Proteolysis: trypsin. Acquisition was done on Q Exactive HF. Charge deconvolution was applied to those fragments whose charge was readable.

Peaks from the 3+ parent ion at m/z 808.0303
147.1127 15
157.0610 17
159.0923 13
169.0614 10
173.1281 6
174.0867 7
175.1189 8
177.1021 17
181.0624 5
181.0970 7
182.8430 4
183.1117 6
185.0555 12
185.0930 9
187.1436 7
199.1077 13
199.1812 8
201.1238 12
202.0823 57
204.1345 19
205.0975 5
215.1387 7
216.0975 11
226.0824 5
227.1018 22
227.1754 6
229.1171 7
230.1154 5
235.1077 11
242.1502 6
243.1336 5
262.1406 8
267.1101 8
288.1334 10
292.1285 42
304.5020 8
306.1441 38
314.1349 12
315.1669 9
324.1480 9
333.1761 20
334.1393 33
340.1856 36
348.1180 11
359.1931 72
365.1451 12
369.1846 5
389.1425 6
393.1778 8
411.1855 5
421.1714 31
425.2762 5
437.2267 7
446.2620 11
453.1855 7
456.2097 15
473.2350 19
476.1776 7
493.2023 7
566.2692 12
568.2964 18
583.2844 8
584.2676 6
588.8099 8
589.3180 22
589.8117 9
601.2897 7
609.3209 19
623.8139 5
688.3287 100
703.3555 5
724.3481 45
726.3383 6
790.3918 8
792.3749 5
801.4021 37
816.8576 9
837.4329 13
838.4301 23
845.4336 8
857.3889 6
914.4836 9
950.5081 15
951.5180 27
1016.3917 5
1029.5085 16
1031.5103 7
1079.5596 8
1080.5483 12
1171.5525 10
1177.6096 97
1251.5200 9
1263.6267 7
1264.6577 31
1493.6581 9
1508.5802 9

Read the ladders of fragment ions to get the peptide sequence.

The neutral mass of the precursor (m/z 808.0303, 3+) is 2421.069 Da.

y series, C-terminal residue first, counted from water plus a proton (19.018):
y1 147.1127: +128.0949 = K
y2 262.1406: +115.0279 = D
y3 359.1931: +97.0525 = P
y4 473.2350: +114.0419 = N
y5 601.2897: +128.0547 = Q
y6 688.3287: +87.0390 = S
y7 801.4021: +113.0734 = L/I
y8 914.4836: +113.0815 = L/I
y9 1029.5085: +115.0249 = D
y10 1251.5200: +222.0115 = C(+119.00)
y12 1493.6581: +242.1381 = a gap, perhaps E + L/I, or K + N
Between the last y ion and the whole peptide (MH+): 928.42 = an unassigned stretch

b ladder, read from the N-terminal end, beginning with a proton (1.007):
b2 202.0823: +201.0750 = a gap, perhaps N + S
b3 365.1451: +163.0628 = Y
b4 493.2023: +128.0572 = Q
b6 792.3749: +299.1726 = a gap, perhaps L/I + W
b? 1171.5525: +379.1776 = an unassigned stretch
b? 1508.5802: +337.0277 = an unassigned stretch

Given the precursor mass, the b ion at 792.3749 and the y ion at 1493.6581 break bonds that are 137.05 apart: H

Putting the steps together: [201.0750 Da]YQ[299.1726 Da]H[242.1381 Da]C[Cysteinyl]DLLSQNPDK. This is not a full sequence. Mass does not tell L from I, so L stands for either.

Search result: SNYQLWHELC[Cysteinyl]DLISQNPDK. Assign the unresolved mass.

Gap 201.0750 -> SN (201.075)
Gap 299.1726 -> LW (299.163)
Gap 242.1381 -> EL (242.127)
Peptide mass: 2421.073 Da (calculated).

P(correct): 0.90
Peak assignments: y1 147.11 | y2 262.14 | y3 359.19 | y4 473.24 | y5 601.29 | y6 688.33 | y7 801.40 | y8 914.48 | y9 1029.51 | y10 1251.52 | y12 1493.66 | b2 202.08 | b3 365.15 | b4 493.20 | b6 792.37 | b9 1171.55 | b11 1508.58 | y4-NH3 456.21 | y5-H2O 583.28 | y5-NH3 584.27 | b2-NH3 185.06 | b3-NH3 348.12 | b4-NH3 476.18 | a2 174.09 | internal LWH 437.23 | internal WHE 453.19 | internal LWHE 566.27 | immonium W 159.09